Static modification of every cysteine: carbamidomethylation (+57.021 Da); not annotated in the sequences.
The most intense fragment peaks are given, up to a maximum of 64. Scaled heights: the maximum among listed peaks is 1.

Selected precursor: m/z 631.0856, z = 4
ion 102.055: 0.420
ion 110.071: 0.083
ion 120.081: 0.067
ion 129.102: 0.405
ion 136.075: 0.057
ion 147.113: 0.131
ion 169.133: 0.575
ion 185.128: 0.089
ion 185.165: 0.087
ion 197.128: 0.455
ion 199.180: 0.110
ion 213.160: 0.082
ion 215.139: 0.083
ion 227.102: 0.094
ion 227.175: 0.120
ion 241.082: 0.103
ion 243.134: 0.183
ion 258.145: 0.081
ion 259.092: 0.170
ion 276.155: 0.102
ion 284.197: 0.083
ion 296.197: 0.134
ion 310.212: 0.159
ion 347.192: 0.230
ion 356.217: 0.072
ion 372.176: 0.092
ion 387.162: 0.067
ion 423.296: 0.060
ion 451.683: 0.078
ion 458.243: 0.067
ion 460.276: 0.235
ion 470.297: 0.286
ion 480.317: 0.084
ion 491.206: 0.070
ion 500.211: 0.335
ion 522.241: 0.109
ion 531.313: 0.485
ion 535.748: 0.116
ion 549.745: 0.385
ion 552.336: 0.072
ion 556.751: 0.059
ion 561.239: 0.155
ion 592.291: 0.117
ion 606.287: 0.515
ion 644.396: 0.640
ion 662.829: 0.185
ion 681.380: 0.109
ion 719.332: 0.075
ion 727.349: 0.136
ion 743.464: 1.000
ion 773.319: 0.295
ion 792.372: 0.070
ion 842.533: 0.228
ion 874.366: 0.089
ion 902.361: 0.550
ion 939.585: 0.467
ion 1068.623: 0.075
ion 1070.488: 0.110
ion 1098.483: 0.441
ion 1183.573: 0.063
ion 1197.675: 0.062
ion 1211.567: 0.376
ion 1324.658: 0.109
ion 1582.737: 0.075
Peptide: AW[Dioxidation]RDPDEPVLLEEPVVLALAEK
ID confidence: 0.85
Calculated monoisotopic mass: 2520.3112 Da
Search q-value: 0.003
Protein: Aldo-keto reductase family 1 member A1 (AKR1A1, P14550)
Protein positions: 219-240
Observed mass: 2520.313 Da
Stretches of unproven order: A1-D4, P5-D6
Annotation:
ion 102.055: 0.420 [Imm-E]
ion 110.071: 0.083 [unknown]
ion 120.081: 0.067 [unknown]
ion 129.102: 0.405 [y1-H2O]
ion 136.075: 0.057 [unknown]
ion 147.113: 0.131 [y1]
ion 169.133: 0.575 [int PV-CO]
ion 185.128: 0.089 [int LA]
ion 185.165: 0.087 [int VL-CO]
ion 197.128: 0.455 [int PV]
ion 199.180: 0.110 [int LL-CO]
ion 213.160: 0.082 [int VL]
ion 215.139: 0.083 [int LE-CO]
ion 227.102: 0.094 [int EP]
ion 227.175: 0.120 [int LL]
ion 241.082: 0.103 [int EE-H2O]
ion 243.134: 0.183 [int LE]
ion 258.145: 0.081 [y2-H2O]
ion 259.092: 0.170 [int EE]
ion 276.155: 0.102 [y2]
ion 284.197: 0.083 [int VLA]
ion 296.197: 0.134 [int PVV]
ion 310.212: 0.159 [int PVL]
ion 347.192: 0.230 [y3]
ion 356.217: 0.072 [int LLE]
ion 372.176: 0.092 [int LEE]
ion 387.162: 0.067 [b6 2+]
ion 423.296: 0.060 [int PVLL]
ion 451.683: 0.078 [b7 2+]
ion 458.243: 0.067 [unknown]
ion 460.276: 0.235 [y4]
ion 470.297: 0.286 [y9 2+]
ion 480.317: 0.084 [int PVVLA]
ion 491.206: 0.070 [b8-H2O 2+]
ion 500.211: 0.335 [b8 2+]
ion 522.241: 0.109 [unknown]
ion 531.313: 0.485 [y5]
ion 535.748: 0.116 [unknown]
ion 549.745: 0.385 [b9 2+]
ion 552.336: 0.072 [int PVLLE]
ion 556.751: 0.059 [unknown]
ion 561.239: 0.155 [b4]
ion 592.291: 0.117 [unknown]
ion 606.287: 0.515 [b10 2+]
ion 644.396: 0.640 [y6]
ion 662.829: 0.185 [b11 2+]
ion 681.380: 0.109 [int PVLLEE]
ion 719.332: 0.075 [unknown]
ion 727.349: 0.136 [b12 2+]
ion 743.464: 1.000 [y7]
ion 773.319: 0.295 [b6]
ion 792.372: 0.070 [unknown]
ion 842.533: 0.228 [y8]
ion 874.366: 0.089 [a7]
ion 902.361: 0.550 [b7]
ion 939.585: 0.467 [y9]
ion 1068.623: 0.075 [y10]
ion 1070.488: 0.110 [a9]
ion 1098.483: 0.441 [b9]
ion 1183.573: 0.063 [a10]
ion 1197.675: 0.062 [y11]
ion 1211.567: 0.376 [b10]
ion 1324.658: 0.109 [b11]
ion 1582.737: 0.075 [b13]

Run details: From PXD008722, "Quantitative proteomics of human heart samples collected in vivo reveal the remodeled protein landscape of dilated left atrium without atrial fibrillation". The analysed material came from Homo sapiens. Conditions of this sample: material: right atrium biopsy; clinical group: mitral valve regurgitation; fraction: 10. Digestion was done with trypsin. The fragmentation method was HCD, and the measurements were made on Q Exactive.